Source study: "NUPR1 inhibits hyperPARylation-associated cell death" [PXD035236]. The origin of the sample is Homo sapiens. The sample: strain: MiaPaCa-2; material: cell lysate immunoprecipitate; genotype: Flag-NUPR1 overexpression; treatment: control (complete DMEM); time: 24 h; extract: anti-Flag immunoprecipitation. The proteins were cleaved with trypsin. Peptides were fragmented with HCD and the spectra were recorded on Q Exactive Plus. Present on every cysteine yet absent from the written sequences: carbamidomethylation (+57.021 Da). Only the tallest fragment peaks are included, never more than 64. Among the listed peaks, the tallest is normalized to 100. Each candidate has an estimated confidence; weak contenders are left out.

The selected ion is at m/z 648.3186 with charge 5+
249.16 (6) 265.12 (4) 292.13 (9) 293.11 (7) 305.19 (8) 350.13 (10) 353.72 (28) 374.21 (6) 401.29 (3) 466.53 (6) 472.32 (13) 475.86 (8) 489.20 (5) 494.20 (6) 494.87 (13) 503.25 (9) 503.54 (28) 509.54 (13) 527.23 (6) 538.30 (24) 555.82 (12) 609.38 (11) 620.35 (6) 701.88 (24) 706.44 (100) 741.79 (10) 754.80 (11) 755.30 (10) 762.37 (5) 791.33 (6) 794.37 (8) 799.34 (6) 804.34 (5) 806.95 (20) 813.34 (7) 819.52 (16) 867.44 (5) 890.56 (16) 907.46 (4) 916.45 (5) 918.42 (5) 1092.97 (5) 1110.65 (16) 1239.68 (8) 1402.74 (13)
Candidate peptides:
- TTGIVM[+15.9949]DSGDGVTHTVPIYEGYALPHAILR plus a potassium ion in place of a proton (+37.956 Da), site not determined (40%)
Neutral mass: 3236.557 Da
Explained peaks: y6 (706.44), y6 2+ (353.72), y14 3+ (538.30), y12 2+ (701.88), y14 2+ (806.95), y7 (819.52), y10 (1110.65), y8 (890.56), y4 (472.32), y12 (1402.74), y10 2+ (555.82), b15-H2O 2+ (754.80), y5 (609.38), int(YEG) (350.13), int(GYA) (292.13), int(PIYE) (503.25), y11 (1239.68), y5 2+ (305.19), b16 2+ (813.34), int(YE) (293.11), int(PIY) (374.21), y11 2+ (620.35), b21 2+ (1092.97), b16-H2O 2+ (804.34), b18 2+ (918.42), int(YE-CO) (265.12), y3 (401.29)